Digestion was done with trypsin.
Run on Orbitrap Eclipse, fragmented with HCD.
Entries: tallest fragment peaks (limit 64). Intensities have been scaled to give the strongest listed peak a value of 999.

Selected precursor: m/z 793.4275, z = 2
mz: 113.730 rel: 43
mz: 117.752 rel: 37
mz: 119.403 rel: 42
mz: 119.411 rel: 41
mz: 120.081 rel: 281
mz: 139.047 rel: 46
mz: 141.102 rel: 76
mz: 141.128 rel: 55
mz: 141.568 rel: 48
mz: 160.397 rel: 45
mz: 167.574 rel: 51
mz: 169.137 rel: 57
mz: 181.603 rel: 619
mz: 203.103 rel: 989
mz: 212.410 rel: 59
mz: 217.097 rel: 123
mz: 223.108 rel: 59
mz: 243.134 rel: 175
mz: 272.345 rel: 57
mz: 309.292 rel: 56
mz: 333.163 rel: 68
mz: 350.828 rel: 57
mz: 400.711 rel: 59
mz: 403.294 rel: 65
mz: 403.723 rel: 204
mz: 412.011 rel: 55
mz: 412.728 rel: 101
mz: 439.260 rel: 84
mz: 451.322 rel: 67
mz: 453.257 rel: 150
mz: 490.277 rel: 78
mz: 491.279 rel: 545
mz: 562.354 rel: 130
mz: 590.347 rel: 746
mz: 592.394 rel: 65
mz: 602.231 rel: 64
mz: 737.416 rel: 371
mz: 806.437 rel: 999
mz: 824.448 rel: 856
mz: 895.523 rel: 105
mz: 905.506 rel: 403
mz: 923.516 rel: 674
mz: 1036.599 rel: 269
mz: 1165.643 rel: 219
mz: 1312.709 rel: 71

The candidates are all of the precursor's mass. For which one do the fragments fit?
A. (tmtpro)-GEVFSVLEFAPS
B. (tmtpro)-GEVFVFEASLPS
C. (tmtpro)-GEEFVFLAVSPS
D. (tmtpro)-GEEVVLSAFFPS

A, namely (tmtpro)-GEVFSVLEFAPS. Looking at matched b and y ions, we get 9 for A, 4 for B, 2 for C and 2 for D.

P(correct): 0.99
What each peak is: [(120.081, "immonium F"), (203.103, "y2"), (243.134, "LE internal"), (491.279, "b2"), (562.354, "a3"), (590.347, "b3"), (737.416, "b4"), (806.437, "b5-H2O"), (824.448, "b5"), (895.523, "a6"), (905.506, "b6-H2O"), (923.516, "b6"), (1036.599, "b7"), (1165.643, "b8"), (1312.709, "b9")]